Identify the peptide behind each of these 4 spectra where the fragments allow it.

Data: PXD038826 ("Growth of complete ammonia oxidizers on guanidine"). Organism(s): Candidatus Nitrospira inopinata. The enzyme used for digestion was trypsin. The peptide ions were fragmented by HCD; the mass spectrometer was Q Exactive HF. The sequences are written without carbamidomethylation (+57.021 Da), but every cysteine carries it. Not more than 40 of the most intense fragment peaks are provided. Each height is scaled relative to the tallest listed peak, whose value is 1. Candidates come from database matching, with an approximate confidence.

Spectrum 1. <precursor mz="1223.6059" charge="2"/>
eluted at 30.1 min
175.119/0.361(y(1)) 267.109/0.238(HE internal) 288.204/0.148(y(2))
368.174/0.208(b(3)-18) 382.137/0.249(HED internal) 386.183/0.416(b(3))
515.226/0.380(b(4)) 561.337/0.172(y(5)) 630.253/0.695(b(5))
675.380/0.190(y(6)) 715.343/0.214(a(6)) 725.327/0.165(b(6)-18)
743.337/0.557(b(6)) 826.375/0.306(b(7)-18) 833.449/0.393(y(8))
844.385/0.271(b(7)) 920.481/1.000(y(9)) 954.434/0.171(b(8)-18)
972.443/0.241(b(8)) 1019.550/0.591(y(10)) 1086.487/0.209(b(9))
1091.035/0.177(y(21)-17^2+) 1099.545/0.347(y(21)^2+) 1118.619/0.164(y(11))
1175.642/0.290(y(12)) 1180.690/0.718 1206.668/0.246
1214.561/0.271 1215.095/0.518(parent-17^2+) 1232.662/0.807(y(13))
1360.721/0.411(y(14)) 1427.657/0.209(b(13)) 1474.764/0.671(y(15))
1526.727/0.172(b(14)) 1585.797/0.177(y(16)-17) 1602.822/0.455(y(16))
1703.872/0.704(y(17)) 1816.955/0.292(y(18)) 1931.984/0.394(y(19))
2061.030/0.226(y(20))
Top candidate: FTHEDLTQNQGGVVSGTNSSVLR [0.99]
Mods: none
Order taken from the database: F1-T2, G16-T17, S19-V21

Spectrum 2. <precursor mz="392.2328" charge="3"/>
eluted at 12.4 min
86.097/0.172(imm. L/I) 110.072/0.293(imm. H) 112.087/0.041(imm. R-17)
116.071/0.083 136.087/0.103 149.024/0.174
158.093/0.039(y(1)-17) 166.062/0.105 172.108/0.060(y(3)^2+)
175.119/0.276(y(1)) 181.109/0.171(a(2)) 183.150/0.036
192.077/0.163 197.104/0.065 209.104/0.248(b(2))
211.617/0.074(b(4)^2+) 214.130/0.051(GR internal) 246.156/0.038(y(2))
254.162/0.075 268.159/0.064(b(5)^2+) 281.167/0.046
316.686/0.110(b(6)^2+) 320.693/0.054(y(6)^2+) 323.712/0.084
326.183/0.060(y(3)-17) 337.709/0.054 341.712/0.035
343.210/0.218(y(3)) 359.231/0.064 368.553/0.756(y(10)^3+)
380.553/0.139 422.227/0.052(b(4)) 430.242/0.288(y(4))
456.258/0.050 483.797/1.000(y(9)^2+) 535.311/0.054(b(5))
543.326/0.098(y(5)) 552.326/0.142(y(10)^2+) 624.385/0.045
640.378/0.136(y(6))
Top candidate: AHGRIPLSPAR [0.99]
Mods: none
Order taken from the database: G3-R4

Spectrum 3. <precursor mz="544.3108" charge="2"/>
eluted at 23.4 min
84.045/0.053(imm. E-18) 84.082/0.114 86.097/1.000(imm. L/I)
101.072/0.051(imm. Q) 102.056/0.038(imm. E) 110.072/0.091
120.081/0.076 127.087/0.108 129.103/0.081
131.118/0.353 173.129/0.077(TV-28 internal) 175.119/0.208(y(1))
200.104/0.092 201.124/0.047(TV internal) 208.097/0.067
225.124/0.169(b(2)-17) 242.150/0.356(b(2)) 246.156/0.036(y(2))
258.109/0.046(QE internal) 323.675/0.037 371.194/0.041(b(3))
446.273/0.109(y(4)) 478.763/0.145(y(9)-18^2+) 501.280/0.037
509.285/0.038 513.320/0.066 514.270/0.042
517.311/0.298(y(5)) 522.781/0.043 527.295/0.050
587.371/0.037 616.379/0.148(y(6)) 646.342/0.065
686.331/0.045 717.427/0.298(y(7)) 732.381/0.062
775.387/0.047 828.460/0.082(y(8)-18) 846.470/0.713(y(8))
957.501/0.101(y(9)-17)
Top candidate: LQETVASLAR [0.99]
Mods: none
Order taken from the database: L1-Q2, S7-L8

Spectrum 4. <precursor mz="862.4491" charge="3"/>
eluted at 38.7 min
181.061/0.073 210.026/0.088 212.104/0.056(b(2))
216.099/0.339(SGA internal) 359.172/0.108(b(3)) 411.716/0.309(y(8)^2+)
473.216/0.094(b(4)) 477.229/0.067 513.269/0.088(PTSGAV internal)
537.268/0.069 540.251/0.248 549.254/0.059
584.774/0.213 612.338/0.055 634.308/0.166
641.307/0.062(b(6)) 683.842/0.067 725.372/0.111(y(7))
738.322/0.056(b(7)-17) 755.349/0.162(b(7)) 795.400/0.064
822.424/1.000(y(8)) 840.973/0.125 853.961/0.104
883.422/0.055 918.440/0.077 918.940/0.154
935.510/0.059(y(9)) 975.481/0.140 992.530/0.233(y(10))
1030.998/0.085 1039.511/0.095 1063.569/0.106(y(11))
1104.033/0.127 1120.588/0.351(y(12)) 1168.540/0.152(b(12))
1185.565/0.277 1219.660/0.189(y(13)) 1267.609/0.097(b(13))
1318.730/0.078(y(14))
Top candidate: NPFNPANPTSGAVVVGAGLPPTGTHGR [0.65] / PNFNPANPTSGAVVVGAGLPPTGTHGR [0.30]